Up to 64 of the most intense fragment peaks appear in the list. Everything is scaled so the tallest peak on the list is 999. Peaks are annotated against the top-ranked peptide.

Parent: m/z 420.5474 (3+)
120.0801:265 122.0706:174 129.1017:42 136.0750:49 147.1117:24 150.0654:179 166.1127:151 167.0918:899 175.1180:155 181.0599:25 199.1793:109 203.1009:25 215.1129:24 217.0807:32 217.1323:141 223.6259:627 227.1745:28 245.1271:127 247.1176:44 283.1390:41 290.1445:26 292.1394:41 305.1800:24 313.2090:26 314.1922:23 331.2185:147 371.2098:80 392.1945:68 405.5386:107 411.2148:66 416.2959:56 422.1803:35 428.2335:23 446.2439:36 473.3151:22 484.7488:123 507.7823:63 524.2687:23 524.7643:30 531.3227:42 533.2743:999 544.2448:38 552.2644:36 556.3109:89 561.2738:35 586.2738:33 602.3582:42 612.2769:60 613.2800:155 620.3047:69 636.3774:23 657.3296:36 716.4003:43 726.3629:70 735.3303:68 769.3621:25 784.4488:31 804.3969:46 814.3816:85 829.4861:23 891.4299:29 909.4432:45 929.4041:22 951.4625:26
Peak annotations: y(1) at 175.12, y(2) at 331.22, y(2)(2+) at 166.11, y(3) at 446.24, y(3)(2+) at 223.63, y(4) at 561.27, y(6)(2+) at 411.21, y(7)(2+) at 484.75, y(8)(2+) at 533.27, b(2) at 292.14, b(4) at 586.27, b(6) at 814.38, b(7) at 929.40, y(2)-18 at 313.21, y(2)-17 at 314.19, y(3)-18 at 428.23, y(3)-17(2+) at 215.11, y(4)-17 at 544.24, y(5)-17 at 657.33, y(6)-17 at 804.40, y(7)-17 at 951.46, y(8)-18(2+) at 524.27, y(8)-17(2+) at 524.76, a(1) at 167.09, PF-28 internal at 217.13, PF internal at 245.13, PFF internal at 392.19, PFFLD internal at 620.30, PFFLDD internal at 735.33, imm. F at 120.08
Proposed peptides: {"(cam)-HPFFLDDRR": "likely, 70%", "H(cam)PFFLDDRR": "unlikely, 20%"}
Too few site-determining ions to place the modification firmly.
Neutral mass: 1258.620 Da

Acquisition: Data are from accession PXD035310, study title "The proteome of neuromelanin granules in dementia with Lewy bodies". Species sampled: Homo sapiens. Protein digestion was performed with trypsin. Setup: Orbitrap Fusion Lumos, HCD.